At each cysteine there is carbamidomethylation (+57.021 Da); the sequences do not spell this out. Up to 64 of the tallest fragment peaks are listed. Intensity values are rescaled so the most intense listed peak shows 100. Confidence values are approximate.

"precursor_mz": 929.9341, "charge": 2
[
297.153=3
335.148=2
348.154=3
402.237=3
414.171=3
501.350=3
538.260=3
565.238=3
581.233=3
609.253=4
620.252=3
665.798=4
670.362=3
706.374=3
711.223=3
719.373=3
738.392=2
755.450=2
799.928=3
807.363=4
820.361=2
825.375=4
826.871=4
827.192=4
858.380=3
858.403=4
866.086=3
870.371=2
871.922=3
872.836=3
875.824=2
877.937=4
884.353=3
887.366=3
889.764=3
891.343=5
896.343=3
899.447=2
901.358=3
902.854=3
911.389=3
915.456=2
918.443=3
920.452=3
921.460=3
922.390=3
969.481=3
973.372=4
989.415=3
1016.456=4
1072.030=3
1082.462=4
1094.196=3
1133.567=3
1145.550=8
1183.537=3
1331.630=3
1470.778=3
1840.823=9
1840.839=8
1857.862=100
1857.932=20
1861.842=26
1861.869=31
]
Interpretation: APQACWPEAALVTECR, leaning
Measured neutral mass: 1857.854 Da
Marked peaks: 1145.550 -> y_10; 1082.462 -> b_10; 1331.630 -> y_11; 297.153 -> b_3; 565.238 -> y_4; 335.148 -> y_2

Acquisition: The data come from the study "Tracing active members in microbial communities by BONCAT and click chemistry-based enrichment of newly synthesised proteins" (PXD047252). Species listed for the study: Saccharomyces cerevisiae and Escherichia coli str. K-12 substr. W3110. Sample details: extract: newly synthesised protein eluate (amino acid-blocked streptavidin beads). Protease for the digest: trypsin. Analysis was carried out on Bruker Daltonics timsTOF series.